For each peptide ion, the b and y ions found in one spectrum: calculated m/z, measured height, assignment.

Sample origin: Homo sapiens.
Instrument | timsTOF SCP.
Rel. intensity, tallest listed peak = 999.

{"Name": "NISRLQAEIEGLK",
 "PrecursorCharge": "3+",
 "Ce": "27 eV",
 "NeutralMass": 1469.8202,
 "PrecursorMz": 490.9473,
 "mz_array": [317.218,446.261,471.267,559.345,577.812,578.838,622.354,678.896,688.388,759.425,783.447,1000.567],
 "intensity_array": [428,315,296,373,457,296,999,421,465,333,340,267],
 "ion": ["y3","y4","b4","y5","b10^2","y10^2","y11^2","y12^2","y6","y7","b7","y9"]}

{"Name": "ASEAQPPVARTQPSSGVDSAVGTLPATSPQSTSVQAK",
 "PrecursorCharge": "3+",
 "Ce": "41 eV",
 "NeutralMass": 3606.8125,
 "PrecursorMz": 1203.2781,
 "mz_array": [346.208,487.215,584.267,651.338,780.389,836.449,851.426,1032.532,1097.540,1133.580,1154.082,1186.601,1204.617,1301.670],
 "intensity_array": [380,246,302,408,584,471,485,331,584,506,781,577,999,204],
 "ion": ["y3","b5","b6","y13^2","b8","y17^2","b9","y10","b23^2","y11","b24^2","y25^2","y12","y13"]}

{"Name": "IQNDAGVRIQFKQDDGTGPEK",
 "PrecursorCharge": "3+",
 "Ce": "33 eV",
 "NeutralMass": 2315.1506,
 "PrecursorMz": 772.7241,
 "mz_array": [471.220,675.320,698.347,818.353,1038.011,1102.041],
 "intensity_array": [999,747,534,805,979,621],
 "ion": ["b4","y12^2","b7","y8","y19^2","y20^2"]}

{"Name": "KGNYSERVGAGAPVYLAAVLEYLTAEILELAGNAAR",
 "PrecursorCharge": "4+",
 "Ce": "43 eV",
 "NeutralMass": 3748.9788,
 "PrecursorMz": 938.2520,
 "mz_array": [246.156,317.193,401.214,431.236,488.258,559.295,560.281,595.799,644.326,672.379,693.860,775.392,801.421,831.934,867.452,902.971,914.505,952.505,1009.047,1009.052,1027.589,1073.568,1155.100,1156.632,1227.669],
 "intensity_array": [618,375,305,631,999,943,548,618,749,666,958,354,860,423,465,590,527,624,389,222,361,930,687,284,125],
 "ion": ["y2","y3","y8^2","y4","y5","y6","b11^2","b12^2","b13^2","y7","b14^2","b15^2","y8","b16^2","b17^2","b18^2","y9","b19^2","b20^2","y19^2","y10","b21^2","b22^2","y11","y12"]}

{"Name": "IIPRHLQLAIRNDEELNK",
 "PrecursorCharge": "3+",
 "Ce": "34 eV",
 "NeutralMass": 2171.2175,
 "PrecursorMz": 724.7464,
 "mz_array": [480.329,503.282,578.372,632.325,900.000,925.006,1013.563],
 "intensity_array": [240,573,819,746,999,659,566],
 "ion": ["b4","y4","b10^2","y5","b15^2","y15^2","b17^2"]}

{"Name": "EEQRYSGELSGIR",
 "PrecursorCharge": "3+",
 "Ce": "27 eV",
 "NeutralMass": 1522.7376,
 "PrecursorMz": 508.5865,
 "mz_array": [288.203,345.224,432.257,490.209,491.254,545.341,569.304,633.333,674.383,697.855,706.315,731.405,818.437,979.412],
 "intensity_array": [522,483,856,999,614,934,692,392,150,431,457,431,379,411],
 "ion": ["y2","y3","y4","b8^2","y9^2","y5","y10^2","y11^2","y6","y12^2","b5","y7","y8","b8"]}

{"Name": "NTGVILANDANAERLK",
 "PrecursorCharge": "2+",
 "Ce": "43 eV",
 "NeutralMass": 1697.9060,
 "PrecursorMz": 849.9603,
 "mz_array": [273.119,372.188,416.298,485.272,545.341,598.356,616.378,669.393,730.421,801.458,898.463,916.485,1030.528,1101.565,1214.649,1327.733],
 "intensity_array": [441,999,488,400,370,347,500,535,364,488,176,359,464,423,112,241],
 "ion": ["b3","b4","y3","b5","y4","b6","y5","b7","y6","y7","b9","y8","y9","y10","y11","y12"]}

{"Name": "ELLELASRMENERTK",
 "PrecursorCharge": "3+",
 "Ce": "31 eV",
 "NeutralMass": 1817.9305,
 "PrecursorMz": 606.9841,
 "mz_array": [485.261,598.345,611.304,647.347,667.846,732.367,776.390,786.396,788.909],
 "intensity_array": [235,787,270,952,223,811,564,964,999],
 "ion": ["b4","b5","y10^2","y5","y11^2","y12^2","y6","b13^2","y13^2"]}

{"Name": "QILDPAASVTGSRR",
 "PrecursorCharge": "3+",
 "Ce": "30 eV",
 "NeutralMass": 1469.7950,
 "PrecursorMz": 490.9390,
 "mz_array": [338.198,417.233,418.252,452.752,475.274,501.278,558.791,576.321,615.333,648.849,671.875,675.390,709.388,762.422,833.459,895.488,904.496,1001.549],
 "intensity_array": [185,117,98,172,111,999,301,143,359,191,87,84,46,81,100,77,133,34],
 "ion": ["y6^2","y8^2","y3","y9^2","y4","y10^2","y11^2","y5","y12^2","b13^2","y13^2","y6","b7","y7","y8","b9","y9","y10"]}